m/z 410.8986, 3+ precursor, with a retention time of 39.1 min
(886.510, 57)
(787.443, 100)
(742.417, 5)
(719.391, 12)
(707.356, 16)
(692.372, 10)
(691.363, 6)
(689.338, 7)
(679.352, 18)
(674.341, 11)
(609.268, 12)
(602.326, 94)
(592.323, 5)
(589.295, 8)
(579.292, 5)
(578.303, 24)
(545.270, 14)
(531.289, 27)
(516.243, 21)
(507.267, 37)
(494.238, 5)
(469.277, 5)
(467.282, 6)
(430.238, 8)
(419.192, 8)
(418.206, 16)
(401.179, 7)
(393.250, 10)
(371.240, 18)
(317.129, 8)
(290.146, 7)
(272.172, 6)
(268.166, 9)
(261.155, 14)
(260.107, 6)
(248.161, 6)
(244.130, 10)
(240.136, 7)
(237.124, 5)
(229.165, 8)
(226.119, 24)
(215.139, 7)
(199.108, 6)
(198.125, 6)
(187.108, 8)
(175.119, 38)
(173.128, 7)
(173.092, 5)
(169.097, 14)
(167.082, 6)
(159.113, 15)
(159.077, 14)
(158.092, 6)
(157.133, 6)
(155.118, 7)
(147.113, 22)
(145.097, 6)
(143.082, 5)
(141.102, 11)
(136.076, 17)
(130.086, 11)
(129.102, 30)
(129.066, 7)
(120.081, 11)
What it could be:
#1 TGSVVK(+57.02)ALNER [0.90]
Molecular formula: C51H91N17O18
Error: +1.0 ppm
Fragment matches:
mz,ion
175.119,y(1)
418.206,y(3)
531.289,y(4)
602.326,y(5)
787.443,y(6)
886.510,y(7)
159.077,b(2)
158.092,y(1)-NH3
401.179,y(3)-NH3
226.119,internal GSV-H2O
244.130,internal GSV

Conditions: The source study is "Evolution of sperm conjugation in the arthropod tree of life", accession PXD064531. Protein digestion was performed with trypsin. For these measurements the instrument was Orbitrap Fusion Lumos.